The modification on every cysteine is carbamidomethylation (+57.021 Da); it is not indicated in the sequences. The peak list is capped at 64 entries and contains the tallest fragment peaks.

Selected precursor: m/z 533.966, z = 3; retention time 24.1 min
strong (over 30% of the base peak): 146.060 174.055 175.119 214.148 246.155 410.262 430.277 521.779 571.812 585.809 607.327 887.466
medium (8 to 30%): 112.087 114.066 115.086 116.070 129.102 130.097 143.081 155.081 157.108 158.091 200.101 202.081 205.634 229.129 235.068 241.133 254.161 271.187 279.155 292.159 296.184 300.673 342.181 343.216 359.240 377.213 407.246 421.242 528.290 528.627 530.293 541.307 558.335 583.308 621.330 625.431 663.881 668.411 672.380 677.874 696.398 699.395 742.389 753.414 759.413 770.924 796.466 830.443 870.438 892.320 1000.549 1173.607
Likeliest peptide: RRPW(kyn)LGASNQALAR [fairly high, 90%]
Elemental formula: C68H114N26O19; Theoretical neutral mass: 1598.8754 Da; Bond coverage: 12 of 13; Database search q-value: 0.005; Protein: Eosinophil peroxidase (Epx, D3ZSY4); Residues: 157-170; Order not shown by the fragments: none
Fragment matches: 112.087 imm(R-17) | 157.108 b2^2 | 158.091 y1-17 | 175.119 y1 | 200.101 internal-QA | 202.081 internal-SN | 205.634 b3^2 | 229.129 y2-17 | 246.155 y2 | 254.161 internal-RP | 292.159 b4-17^2 | 296.184 b2-17 | 300.673 b4^2 | 359.240 y3 | 377.213 b6-17^2 | 410.262 b3 | 421.242 b7^2 | 430.277 y4 | 521.779 b9^2 | 528.290 p-17^3 | 528.627 p-17^3+i | 541.307 y5-17 | 558.335 y5 | 583.308 b4-17 | 585.809 b10^2 | 621.330 b11^2 | 672.380 y6 | 677.874 b12^2 | 696.398 b5-17 | 742.389 y7-17 | 753.414 b6-17 | 759.413 y7 | 830.443 y8 | 870.438 y9-17 | 887.466 y9 | 1000.549 y10 | 1173.607 y11-17

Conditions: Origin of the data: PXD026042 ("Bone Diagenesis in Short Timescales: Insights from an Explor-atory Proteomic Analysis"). Biological source: Rattus rattus. Bone decalcified in 10% formic acid; the insoluble pellet was extracted with guanidine hydrochloride, buffer-exchanged, reduced, alkylated, trypsin-digested and C18-desalted; nanoLC-MS/MS on a Q Exactive Plus with a top-10 DDA method. The sample: material: limb bone; extract: acid-insoluble guanidine hydrochloride extract. Protease used: trypsin.